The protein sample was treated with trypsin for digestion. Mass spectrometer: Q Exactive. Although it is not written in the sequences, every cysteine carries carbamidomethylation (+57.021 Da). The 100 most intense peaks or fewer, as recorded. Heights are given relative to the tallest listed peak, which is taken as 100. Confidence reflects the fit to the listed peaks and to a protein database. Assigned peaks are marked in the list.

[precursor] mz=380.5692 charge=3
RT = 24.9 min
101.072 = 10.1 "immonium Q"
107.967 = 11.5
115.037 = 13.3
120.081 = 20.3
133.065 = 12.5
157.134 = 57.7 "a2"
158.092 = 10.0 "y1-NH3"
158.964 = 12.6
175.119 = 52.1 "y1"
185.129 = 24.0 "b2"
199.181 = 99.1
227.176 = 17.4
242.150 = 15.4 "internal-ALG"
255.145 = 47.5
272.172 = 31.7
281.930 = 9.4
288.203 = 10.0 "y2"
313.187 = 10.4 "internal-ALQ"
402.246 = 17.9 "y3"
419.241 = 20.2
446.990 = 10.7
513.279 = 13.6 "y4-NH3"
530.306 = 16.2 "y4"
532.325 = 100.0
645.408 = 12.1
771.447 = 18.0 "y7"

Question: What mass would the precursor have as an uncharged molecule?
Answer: The value is 1138.686 Da, the product of (m/z − 1.00728) and 3.

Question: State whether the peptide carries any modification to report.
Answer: No, none to report.

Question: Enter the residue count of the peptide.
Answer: It has 11 residues.

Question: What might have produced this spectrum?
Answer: ALALGALQNIR
Match confidence: 99%